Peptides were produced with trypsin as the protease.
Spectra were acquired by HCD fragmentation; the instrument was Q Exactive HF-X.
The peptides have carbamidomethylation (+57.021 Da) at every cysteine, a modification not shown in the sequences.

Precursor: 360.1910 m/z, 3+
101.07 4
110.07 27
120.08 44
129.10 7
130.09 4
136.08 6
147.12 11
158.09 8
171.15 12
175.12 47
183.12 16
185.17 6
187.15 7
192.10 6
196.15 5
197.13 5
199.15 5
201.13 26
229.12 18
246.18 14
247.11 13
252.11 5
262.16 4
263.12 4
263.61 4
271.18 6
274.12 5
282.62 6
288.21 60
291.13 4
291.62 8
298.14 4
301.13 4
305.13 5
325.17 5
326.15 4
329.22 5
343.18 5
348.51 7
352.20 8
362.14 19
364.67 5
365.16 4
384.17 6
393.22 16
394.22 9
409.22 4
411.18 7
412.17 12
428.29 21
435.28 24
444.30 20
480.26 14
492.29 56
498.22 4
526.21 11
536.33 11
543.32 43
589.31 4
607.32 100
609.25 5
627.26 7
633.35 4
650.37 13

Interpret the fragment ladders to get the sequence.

Precursor m/z = 360.1910, charge = 3+, neutral mass = 1077.551 Da.

y series, C-terminal end first, starting from the mass of water plus a proton (19.018):
y1 175.12: +156.10 = R
y2 288.21: +113.09 = L/I
y3 435.28: +147.07 = F
y4 536.33: +101.05 = T
y5 650.37: +114.04 = N
Remaining mass between the last y ion and MH+: 428.19 = unidentified residues

These singly charged ions give only part of the sequence: [gap 428.19]NTFLR. L stands for leucine or isoleucine, which have the same mass.

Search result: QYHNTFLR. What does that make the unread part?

The gap of 428.19 is QYH, calculated 428.181.
Its calculated mass is 1077.536 Da, and the precursor gives 1077.551.

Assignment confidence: near certain
Ion assignments:
* 175.12 = y1
* 288.21 = y2
* 435.28 = y3
* 536.33 = y4
* 650.37 = y5
* 394.22 = y6++
* 158.09 = y1-NH3
* 271.18 = y2-NH3
* 633.35 = y5-NH3
* 274.12 = b2-H2O
* 411.18 = b3-H2O
* 412.17 = b3-NH3
* 526.21 = b4-NH3
* 263.12 = b4-H2O++
* 263.61 = b4-NH3++
* 627.26 = b5-NH3
* 101.07 = a1
* 110.07 = immonium H
* 120.08 = immonium F
* 136.08 = immonium Y